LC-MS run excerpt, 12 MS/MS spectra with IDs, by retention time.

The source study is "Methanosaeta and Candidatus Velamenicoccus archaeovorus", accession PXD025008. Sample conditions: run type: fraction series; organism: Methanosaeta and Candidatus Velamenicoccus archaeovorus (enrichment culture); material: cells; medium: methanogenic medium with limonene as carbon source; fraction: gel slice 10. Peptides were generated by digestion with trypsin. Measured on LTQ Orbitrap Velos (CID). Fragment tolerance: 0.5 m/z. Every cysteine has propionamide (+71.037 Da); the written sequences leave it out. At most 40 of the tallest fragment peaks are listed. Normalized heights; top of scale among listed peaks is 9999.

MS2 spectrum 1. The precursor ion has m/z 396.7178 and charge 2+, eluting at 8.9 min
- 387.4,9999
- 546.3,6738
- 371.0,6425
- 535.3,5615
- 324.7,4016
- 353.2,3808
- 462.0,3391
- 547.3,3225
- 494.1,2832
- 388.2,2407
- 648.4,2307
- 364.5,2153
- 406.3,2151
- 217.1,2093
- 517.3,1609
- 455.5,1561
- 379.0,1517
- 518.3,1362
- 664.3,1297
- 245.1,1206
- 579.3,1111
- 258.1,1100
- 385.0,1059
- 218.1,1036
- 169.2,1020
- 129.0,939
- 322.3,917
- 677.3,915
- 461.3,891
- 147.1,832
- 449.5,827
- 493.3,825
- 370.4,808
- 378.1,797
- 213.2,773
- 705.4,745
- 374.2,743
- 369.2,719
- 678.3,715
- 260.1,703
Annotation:
147.1,y1
258.1,b3
324.7,y5++
353.2,y6++
369.2,b4-H2O
406.3,y3
517.3,y4-H2O
535.3,y4
648.4,y5
705.4,y6
Hits:
* SGLEMKK (very high, 99%)
Modifications: none

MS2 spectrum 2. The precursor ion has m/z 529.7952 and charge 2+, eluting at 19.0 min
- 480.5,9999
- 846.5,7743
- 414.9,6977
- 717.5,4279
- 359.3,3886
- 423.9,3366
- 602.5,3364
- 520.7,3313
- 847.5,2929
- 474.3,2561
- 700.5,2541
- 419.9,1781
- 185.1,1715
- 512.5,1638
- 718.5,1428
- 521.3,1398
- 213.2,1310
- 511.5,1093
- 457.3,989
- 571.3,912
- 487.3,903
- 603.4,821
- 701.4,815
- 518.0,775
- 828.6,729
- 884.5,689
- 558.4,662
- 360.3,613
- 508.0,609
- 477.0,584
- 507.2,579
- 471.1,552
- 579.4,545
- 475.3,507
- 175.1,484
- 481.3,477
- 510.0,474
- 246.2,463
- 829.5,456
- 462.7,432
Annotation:
175.1,y1
185.1,a2
213.2,b2
246.2,y2
359.3,y3
360.3,y3 isotope
414.9,y7-H2O++
423.9,y7++
457.3,b4
474.3,y4
475.3,y4 isotope
480.5,y8++
520.7,precursor-H2O++
602.5,y5
603.4,y5 isotope
700.5,b6
701.4,b6 isotope
717.5,y6
718.5,y6 isotope
828.6,y7-H2O
846.5,y7
847.5,y7 isotope
884.5,b8
Hits:
* VLEDKDIAR (very high, 99%)
Modifications: none

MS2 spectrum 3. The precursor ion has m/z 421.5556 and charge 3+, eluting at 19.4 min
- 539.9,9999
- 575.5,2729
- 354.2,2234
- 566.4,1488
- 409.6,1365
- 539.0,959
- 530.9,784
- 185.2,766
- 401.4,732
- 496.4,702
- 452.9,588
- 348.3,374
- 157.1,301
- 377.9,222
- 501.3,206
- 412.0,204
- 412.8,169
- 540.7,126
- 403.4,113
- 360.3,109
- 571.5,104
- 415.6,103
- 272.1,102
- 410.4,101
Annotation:
185.2,b2
354.2,y10-H2O+++
452.9,y8++
496.4,y9++
530.9,y10-H2O++
539.9,y10++
566.4,y11-H2O++
575.5,y11++
Hits:
* IASSGLKDQMGR (high, 90%)
Modifications: none

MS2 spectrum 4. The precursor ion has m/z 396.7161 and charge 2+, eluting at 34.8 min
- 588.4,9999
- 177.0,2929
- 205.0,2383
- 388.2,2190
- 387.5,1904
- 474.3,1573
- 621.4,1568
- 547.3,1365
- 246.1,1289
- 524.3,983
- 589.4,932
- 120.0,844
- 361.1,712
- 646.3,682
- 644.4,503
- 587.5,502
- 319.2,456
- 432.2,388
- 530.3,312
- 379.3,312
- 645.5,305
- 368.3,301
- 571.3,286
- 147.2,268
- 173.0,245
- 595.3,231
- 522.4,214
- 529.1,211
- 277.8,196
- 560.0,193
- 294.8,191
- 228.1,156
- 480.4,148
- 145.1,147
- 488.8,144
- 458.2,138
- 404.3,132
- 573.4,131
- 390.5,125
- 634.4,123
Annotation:
120.0,imm F
147.2,y1
177.0,a2
205.0,b2
246.1,y2
319.2,b3
361.1,y3
368.3,y6++
387.5,precursor-H2O++
432.2,b4
474.3,y4
530.3,b5-NH3
547.3,b5
571.3,y5-NH3
588.4,y5
589.4,y5 isotope
646.3,b6
Hits:
* GFNLDVK (very high, 99%)
Modifications: none

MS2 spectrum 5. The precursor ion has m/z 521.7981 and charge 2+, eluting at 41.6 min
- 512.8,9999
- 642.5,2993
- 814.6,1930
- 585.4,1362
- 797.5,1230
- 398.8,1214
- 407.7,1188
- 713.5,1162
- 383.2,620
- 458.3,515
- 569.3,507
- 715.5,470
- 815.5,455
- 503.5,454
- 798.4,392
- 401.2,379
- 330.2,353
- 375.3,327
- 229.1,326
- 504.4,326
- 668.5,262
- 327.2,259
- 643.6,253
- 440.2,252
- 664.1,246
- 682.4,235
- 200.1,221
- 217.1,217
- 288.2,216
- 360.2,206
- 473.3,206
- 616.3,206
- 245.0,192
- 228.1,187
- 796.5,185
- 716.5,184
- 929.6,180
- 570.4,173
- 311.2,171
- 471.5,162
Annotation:
229.1,b2
288.2,y2
330.2,b3
375.3,y3
383.2,b4-H2O
398.8,y8-H2O++
401.2,b4
407.7,y8++
440.2,b5-H2O
458.3,b5
512.8,precursor-H2O++
585.4,y5
642.5,y6
643.6,y6 isotope
668.5,b7
713.5,y7
796.5,y8-H2O
797.5,y8-NH3
798.4,y8-NH3 isotope
814.6,y8
815.5,y8 isotope
929.6,y9
Hits:
* LDTAGPLSLR (very high, 99%)
Modifications: none

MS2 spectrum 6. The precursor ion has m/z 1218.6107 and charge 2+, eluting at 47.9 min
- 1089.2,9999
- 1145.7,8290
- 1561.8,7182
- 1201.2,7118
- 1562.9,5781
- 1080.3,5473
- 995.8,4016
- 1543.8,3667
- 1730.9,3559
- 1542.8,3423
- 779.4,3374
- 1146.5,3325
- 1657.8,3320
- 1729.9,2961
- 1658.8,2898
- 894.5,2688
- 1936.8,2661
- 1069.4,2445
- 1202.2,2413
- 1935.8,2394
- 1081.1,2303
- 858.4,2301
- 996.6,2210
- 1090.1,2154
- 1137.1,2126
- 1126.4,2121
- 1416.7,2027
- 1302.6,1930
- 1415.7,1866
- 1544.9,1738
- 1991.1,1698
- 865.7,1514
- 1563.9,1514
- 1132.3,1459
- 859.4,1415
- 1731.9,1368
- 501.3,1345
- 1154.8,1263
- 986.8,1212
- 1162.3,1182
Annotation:
501.3,y4
779.4,y6
858.4,b8-NH3
859.4,b8-NH3 isotope
865.7,y15++
894.5,y7
995.8,y17++
1069.4,b10
1089.2,b19++
1126.4,y19++
1145.7,b20++
1542.8,b14
1561.8,y13
1562.9,y13 isotope
1657.8,b15
1658.8,b15 isotope
1729.9,y15
1730.9,y15 isotope
1935.8,b17
1936.8,b17 isotope
Hits:
* NANFPYPAPPKETDDYDKIIK (very high, 99%)
Modifications: none

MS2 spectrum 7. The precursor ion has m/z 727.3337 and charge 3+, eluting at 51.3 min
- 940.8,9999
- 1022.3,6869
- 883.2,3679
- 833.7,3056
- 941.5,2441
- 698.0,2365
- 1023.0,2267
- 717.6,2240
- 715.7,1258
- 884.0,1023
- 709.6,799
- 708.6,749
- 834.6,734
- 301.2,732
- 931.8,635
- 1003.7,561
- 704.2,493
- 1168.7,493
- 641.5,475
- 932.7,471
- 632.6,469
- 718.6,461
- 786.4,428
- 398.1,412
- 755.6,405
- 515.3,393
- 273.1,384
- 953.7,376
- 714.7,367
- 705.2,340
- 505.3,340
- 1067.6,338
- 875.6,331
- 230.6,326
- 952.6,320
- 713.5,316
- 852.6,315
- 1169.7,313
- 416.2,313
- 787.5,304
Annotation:
273.1,a2
301.2,b2
398.1,b3-H2O
416.2,b3
515.3,b4
698.0,y11++
704.2,y5
755.6,y12++
786.4,b7
833.7,y14++
883.2,y15++
940.8,y16++
1003.7,b17++
1022.3,y17++
Hits:
* HYDVGVDFVEISDEDRER (very high, 99%)
Modifications: none

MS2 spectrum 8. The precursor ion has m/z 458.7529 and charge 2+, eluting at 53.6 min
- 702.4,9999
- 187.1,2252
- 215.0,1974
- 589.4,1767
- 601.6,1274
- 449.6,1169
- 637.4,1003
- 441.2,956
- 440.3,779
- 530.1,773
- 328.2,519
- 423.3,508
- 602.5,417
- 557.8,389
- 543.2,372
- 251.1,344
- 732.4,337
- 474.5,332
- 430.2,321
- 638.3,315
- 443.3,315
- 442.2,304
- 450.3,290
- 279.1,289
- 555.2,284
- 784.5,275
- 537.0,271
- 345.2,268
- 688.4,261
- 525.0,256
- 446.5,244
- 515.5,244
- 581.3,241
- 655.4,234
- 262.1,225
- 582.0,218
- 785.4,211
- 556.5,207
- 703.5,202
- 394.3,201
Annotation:
187.1,a2
215.0,b2
262.1,y2
328.2,b3
443.3,b4
449.6,precursor-H2O++
474.5,y4
556.5,b5
589.4,y5
637.4,b6-H2O
638.3,b6-H2O isotope
655.4,b6
702.4,y6
703.5,y6 isotope
784.5,y7-NH3
Hits:
* DVLDLVDK (very high, 99%)
Modifications: none

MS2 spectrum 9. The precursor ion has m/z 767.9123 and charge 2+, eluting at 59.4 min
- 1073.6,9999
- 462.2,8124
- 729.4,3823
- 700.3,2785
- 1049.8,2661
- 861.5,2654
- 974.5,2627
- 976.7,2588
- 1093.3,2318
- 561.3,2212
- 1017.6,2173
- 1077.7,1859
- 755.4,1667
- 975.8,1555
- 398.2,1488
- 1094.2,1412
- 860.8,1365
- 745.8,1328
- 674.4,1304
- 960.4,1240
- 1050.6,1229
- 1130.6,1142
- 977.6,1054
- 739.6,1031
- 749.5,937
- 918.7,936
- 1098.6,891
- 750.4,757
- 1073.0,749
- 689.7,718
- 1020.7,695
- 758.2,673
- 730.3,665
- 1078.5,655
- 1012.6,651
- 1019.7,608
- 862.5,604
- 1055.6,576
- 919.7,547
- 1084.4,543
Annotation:
462.2,y4
561.3,y5
674.4,y6
861.5,b8
862.5,b8 isotope
974.5,b9
1017.6,y9
1055.6,b10-H2O
1073.6,b10
1130.6,y10
Hits:
* AYGLIDEVIVPAM(ox)K (high, 90%)
Modifications: oxidation on M13

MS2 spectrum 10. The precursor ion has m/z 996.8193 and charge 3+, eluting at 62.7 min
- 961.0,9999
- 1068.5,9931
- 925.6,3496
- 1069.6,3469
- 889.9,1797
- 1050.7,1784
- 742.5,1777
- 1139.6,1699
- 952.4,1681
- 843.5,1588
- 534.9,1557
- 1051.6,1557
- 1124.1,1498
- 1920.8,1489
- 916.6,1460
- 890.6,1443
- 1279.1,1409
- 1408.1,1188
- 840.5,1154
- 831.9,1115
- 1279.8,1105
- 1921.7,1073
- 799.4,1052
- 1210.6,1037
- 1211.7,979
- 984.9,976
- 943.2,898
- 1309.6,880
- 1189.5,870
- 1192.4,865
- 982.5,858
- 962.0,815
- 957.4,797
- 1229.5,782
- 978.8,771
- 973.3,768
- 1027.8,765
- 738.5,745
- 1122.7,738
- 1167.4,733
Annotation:
534.9,y10++
738.5,b14-H2O++
742.5,y7
799.4,b7
840.5,b16++
843.5,y8
889.9,b17++
916.6,b18-H2O++
925.6,b18++
952.4,b19-H2O++ or b19-NH3++
957.4,b9
961.0,b19++
1068.5,y10
1069.6,y10 isotope
1122.7,y11-NH3
1124.1,b22++
1139.6,y11
1210.6,y12
1211.7,y12 isotope
1229.5,b12
1279.1,b25++
1309.6,y13
1408.1,b28++
1920.8,b19
1921.7,b19 isotope
Hits:
* SGYSFAWTGGTNTYSVVAAPQTPNVTGVR (high, 90%)
Modifications: none

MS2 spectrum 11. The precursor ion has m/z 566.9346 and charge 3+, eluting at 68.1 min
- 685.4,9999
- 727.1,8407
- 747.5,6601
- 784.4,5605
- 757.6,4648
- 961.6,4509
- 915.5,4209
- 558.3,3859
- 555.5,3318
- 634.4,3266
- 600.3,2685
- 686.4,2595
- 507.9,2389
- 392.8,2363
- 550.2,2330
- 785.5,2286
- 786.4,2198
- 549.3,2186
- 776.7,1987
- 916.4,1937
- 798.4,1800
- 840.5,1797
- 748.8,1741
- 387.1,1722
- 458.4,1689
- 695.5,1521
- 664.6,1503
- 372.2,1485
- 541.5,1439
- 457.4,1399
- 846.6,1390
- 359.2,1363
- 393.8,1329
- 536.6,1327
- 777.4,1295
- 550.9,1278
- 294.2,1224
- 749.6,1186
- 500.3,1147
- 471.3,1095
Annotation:
372.2,b3
392.8,y6++
457.4,y7++ or y3
458.4,b7++
471.3,b4
507.9,b8++
550.2,y8++
600.3,b5
664.6,y10++
685.4,y5
686.4,y5 isotope
695.5,b11++
757.6,y11++
784.4,y6
785.5,y6 isotope
915.5,b7
916.4,b7 isotope
Hits:
* NAWVEWEVNNFYK (very high, 99%)
Modifications: none

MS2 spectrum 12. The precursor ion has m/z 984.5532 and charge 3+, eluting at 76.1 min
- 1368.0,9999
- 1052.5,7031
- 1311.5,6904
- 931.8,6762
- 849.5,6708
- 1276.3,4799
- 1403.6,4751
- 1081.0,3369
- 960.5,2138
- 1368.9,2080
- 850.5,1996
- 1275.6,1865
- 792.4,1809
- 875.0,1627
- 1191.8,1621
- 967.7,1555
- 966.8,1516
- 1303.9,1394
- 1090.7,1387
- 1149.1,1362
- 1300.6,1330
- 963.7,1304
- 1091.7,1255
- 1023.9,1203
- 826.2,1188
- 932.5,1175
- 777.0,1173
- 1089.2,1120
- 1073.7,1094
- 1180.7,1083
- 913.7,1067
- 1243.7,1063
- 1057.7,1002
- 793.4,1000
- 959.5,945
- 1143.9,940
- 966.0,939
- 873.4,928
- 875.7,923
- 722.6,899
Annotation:
792.4,y8
793.4,y8 isotope
849.5,y9
850.5,y9 isotope
875.0,b16++
931.8,b17++
959.5,y10-H2O
960.5,y10-NH3
967.7,b9
1052.5,b19++
1073.7,y11-NH3
1081.0,b20++
1090.7,y11
1311.5,b25++
1368.0,b26++
1403.6,b27++
Hits:
* EIVVPTEQAAKDILIQLLQGGDFAALAK (high, 90%)
Modifications: none